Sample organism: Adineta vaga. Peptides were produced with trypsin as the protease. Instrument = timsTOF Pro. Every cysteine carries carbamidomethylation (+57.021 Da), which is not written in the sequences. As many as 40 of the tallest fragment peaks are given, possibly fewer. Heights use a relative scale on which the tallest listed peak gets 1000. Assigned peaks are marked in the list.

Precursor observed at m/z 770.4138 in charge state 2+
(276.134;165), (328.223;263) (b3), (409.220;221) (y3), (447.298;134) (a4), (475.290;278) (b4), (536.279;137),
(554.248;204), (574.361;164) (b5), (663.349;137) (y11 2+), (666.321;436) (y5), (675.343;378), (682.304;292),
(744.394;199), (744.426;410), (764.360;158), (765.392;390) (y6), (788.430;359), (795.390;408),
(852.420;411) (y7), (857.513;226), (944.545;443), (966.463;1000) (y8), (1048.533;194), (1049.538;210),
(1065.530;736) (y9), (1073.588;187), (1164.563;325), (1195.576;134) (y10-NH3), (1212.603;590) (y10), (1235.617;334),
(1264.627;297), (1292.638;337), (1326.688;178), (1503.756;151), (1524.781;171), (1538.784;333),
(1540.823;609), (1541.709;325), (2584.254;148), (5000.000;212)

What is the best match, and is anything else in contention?
- TILFVNSVEQAYR	99%